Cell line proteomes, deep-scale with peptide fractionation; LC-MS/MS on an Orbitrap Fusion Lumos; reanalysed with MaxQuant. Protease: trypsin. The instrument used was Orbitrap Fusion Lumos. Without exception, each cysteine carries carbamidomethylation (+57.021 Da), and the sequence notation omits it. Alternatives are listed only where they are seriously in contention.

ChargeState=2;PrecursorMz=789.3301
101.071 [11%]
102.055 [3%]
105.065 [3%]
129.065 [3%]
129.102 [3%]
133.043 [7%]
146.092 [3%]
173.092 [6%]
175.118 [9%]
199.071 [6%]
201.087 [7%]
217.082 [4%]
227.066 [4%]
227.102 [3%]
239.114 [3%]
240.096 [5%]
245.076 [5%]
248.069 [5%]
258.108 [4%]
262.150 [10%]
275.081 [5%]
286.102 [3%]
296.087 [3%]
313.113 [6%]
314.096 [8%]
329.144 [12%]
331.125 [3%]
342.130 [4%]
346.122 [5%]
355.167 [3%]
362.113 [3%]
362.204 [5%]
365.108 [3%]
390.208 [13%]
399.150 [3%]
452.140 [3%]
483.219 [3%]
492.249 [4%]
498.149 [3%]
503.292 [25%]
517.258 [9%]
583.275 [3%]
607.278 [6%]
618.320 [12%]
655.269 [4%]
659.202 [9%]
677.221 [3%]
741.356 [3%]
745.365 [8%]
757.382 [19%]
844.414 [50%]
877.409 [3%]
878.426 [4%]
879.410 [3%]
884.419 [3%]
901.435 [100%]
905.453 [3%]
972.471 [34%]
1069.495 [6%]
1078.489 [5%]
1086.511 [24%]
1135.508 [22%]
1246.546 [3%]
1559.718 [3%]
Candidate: EDSCNAGPEDIQSR - 0.99
Chemical formula: C60H96N20O28S
Calculated monoisotopic mass: 1576.6424 Da
Precursor mass error: +2.1 ppm
Matched intensity: 66%
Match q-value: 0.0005
Residues the ladder does not order: E1-D2, P8-E9
Explained peaks:
| m/z | ion |
|---|---|
| 101.071 | imm. Q |
| 102.055 | a1 |
| 129.065 | int. AG |
| 133.043 | imm. C(cam) |
| 175.118 | y1 |
| 217.082 | a2 |
| 227.066 | b2-H2O |
| 227.102 | int. PE |
| 245.076 | b2 |
| 248.069 | int. SC |
| 262.150 | y2 |
| 275.081 | int. CN |
| 314.096 | b3-H2O |
| 342.130 | int. PED |
| 362.113 | int. SCN |
| 390.208 | y3 |
| 399.150 | int. GPED |
| 503.292 | y4 |
| 583.275 | int. PEDIQ |
| 618.320 | y5 |
| 659.202 | b6-H2O |
| 677.221 | b6 |
| 844.414 | y7 |
| 901.435 | y8 |
| 972.471 | y9 |
| 1069.495 | y10-NH3 |
| 1086.511 | y10 |
| 1246.546 | y11 |